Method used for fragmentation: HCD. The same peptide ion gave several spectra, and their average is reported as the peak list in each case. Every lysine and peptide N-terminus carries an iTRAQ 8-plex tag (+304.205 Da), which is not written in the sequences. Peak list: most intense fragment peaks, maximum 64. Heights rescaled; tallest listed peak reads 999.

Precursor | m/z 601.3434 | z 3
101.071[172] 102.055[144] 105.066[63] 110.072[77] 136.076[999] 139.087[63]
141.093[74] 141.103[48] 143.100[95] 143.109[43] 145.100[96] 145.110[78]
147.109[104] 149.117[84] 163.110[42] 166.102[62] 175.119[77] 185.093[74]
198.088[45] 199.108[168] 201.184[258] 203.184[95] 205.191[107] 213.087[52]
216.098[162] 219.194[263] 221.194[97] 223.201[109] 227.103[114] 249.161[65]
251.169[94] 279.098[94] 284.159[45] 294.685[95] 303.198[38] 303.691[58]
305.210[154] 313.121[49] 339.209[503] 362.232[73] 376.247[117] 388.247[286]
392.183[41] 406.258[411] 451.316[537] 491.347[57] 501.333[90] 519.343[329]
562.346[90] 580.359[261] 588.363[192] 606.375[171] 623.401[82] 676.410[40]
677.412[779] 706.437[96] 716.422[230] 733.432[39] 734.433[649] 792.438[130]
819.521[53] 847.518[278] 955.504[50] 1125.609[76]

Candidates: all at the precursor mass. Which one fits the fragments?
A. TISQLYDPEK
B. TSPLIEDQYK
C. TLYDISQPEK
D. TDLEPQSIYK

The answer is A, TISQLYDPEK.

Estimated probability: 99%
Labelled peaks:
| m/z | ion |
|---|---|
| 136.076 | immonium Y |
| 677.412 | y3 |
| 734.433 | b4 |
| 451.316 | y1 |
| 339.209 | y3^2 |
| 406.258 | b1 |
| 519.343 | b2 |
| 847.518 | b5 |
| 580.359 | y2 |
| 716.422 | b4-H2O |
| 588.363 | b3-H2O |
| 101.071 | immonium Q |
| 606.375 | b3 |
| 199.108 | int(PE-CO) |
| 216.098 | int(SQ) |
| 305.210 | cleaved tag |
| 102.055 | immonium E |
| 792.438 | y4 |
| 227.103 | int(PE) |
| 706.437 | a4 |
| 279.098 | int(YD) |
| 501.333 | b2-H2O |
| 562.346 | y2-H2O |
| 1125.609 | b7 |
| 185.093 | int(DP-CO) |
| 491.347 | a2 |
| 819.521 | a5 |
| 213.087 | int(DP) |
| 955.504 | y5 |
| 198.088 | int(SQ-H2O) |
| 392.183 | int(LYD) |